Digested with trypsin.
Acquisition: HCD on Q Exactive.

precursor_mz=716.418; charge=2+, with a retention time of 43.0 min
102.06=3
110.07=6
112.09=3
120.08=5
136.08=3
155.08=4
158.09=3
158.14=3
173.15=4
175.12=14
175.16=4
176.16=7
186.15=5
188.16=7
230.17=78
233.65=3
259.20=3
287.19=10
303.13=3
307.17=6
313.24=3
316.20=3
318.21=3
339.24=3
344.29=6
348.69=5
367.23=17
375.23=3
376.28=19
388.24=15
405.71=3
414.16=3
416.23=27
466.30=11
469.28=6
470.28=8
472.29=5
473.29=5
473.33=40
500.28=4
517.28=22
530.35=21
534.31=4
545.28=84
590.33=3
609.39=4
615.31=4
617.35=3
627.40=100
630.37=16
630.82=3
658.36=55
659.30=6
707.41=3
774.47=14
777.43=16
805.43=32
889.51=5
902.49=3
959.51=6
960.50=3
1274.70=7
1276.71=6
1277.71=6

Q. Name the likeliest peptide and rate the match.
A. (+229.16)-GEEIFPGPK(+229.16) (confidence 99%)

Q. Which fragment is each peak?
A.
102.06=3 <E immonium>
110.07=6 <unassigned>
112.09=3 <unassigned>
120.08=5 <F immonium>
136.08=3 <unassigned>
155.08=4 <int PG>
158.09=3 <unassigned>
158.14=3 <unassigned>
173.15=4 <unassigned>
175.12=14 <unassigned>
175.16=4 <unassigned>
176.16=7 <unassigned>
186.15=5 <unassigned>
188.16=7 <unassigned>
230.17=78 <tag ion>
233.65=3 <unassigned>
259.20=3 <a1+>
287.19=10 <b1+>
303.13=3 <unassigned>
307.17=6 <unassigned>
313.24=3 <unassigned>
316.20=3 <unassigned>
318.21=3 <unassigned>
339.24=3 <unassigned>
344.29=6 <unassigned>
348.69=5 <unassigned>
367.23=17 <unassigned>
375.23=3 <unassigned>
376.28=19 <y1+>
388.24=15 <a2+>
405.71=3 <unassigned>
414.16=3 <unassigned>
416.23=27 <b2+>
466.30=11 <unassigned>
469.28=6 <unassigned>
470.28=8 <unassigned>
472.29=5 <unassigned>
473.29=5 <unassigned>
473.33=40 <y2+>
500.28=4 <y7-NH3++>
517.28=22 <a3+>
530.35=21 <y3+>
534.31=4 <unassigned>
545.28=84 <b3+>
590.33=3 <unassigned>
609.39=4 <y4-H2O+>
615.31=4 <unassigned>
617.35=3 <unassigned>
627.40=100 <y4+>
630.37=16 <a4+>
630.82=3 <unassigned>
658.36=55 <b4+>
659.30=6 <unassigned>
707.41=3 <p-H2O++>
774.47=14 <y5+>
777.43=16 <a5+>
805.43=32 <b5+>
889.51=5 <unassigned>
902.49=3 <b6+>
959.51=6 <b7+>
960.50=3 <unassigned>
1274.70=7 <unassigned>
1276.71=6 <unassigned>
1277.71=6 <unassigned>

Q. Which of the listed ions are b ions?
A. b1, b2, b3, b4, b5, b6 and b7.

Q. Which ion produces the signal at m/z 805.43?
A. What appears at m/z 805.43 is b5+, namely the first 5 residues (GEEIF), charge 1+.